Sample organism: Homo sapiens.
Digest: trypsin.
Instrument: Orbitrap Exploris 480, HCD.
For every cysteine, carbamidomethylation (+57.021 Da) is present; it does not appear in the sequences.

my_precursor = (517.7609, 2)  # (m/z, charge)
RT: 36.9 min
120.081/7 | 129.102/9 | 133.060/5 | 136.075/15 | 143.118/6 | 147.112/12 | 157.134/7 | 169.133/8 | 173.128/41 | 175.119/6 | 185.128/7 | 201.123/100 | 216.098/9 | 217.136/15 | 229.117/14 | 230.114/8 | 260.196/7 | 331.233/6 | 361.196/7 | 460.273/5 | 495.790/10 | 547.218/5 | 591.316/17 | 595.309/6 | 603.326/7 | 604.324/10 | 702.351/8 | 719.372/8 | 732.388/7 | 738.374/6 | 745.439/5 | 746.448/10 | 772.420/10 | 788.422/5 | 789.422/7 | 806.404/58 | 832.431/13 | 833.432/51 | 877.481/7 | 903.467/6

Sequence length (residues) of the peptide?
Number of residues: 9.

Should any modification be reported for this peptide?
No reportable modification.

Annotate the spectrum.
147.112 y1
260.196 y2
331.233 y3
460.273 y4
591.316 y5
719.372 y6
806.404 y7
229.117 b2
129.102 y1-H2O
702.351 y6-NH3
201.123 a2
157.134 int AL-CO
185.128 int AL
216.098 int SQ

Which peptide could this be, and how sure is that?
DLSQMEALK (secure, 99%)

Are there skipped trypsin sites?
None were missed.